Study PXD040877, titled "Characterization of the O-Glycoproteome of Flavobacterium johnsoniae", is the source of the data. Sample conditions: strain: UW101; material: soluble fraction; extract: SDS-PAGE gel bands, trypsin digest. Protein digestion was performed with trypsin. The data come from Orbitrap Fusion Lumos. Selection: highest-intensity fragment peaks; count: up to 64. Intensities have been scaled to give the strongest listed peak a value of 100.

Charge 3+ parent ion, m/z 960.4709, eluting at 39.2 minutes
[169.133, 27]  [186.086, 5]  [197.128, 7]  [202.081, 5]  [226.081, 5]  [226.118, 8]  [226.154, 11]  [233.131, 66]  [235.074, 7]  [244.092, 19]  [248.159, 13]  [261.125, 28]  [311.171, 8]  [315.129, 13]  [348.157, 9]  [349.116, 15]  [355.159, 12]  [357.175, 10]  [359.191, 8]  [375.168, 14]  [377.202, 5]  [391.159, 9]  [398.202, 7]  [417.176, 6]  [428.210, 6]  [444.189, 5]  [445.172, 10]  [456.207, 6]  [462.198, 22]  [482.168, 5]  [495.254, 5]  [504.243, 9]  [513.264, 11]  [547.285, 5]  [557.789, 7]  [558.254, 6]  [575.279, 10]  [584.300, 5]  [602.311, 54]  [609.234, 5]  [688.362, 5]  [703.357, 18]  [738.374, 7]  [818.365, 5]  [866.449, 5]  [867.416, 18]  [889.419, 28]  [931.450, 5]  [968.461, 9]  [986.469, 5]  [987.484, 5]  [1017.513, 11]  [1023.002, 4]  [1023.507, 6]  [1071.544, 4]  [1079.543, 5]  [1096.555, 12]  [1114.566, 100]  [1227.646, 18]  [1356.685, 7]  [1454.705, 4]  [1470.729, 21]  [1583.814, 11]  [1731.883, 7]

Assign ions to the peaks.
1114.566,y10
233.131,a2
602.311,y5
261.125,b2
889.419,y8
462.198,b4
1470.729,y13
244.092,int(NE)
1227.646,y11
703.357,y6
349.116,int(NSM(+15.99))
375.168,b3
248.159,y2
315.129,int(ANE)
1096.555,y10-18
355.159,int(PQE)
513.264,int(PKGET)
226.154,int(PK)
1017.513,y9
1583.814,y14
445.172,b4-17
357.175,int(INE)
391.159,int(NEF)
348.157,int(SM(+15.99)L)
504.243,int(NEFI)
226.118,int(PQ)
311.171,b3-64
359.191,y3-18
1356.685,y12
235.074,int(SM(+15.99))
197.128,b2-64
557.789,y10^2
398.202,b4-64
428.210,int(LANE)
456.207,int(ETPQ)
1023.507,y18^2+i
987.484,y17^2
377.202,y3
226.081,int(NE-18)
1079.543,y19^2
202.081,int(NS)
584.300,y5-18
818.365,b7-17
186.086,int(AN)
609.234,b5
444.189,b4-18
1023.002,y18^2

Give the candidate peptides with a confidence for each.
  M(+15.99)INSM(+15.99)LLANEFINELPKGETPQETK (0.99)

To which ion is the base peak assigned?
mz=1114.566; ion=y10; description=the last 10 residues (PKGETPQETK), charge 1+

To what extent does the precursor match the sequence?
Calculated m/z: 960.4770; error: -6.4 ppm.

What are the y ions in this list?
y2, y3, y5, y6, y8, y9, y10, y11, y12, y13, y14, y17, y18 and y19.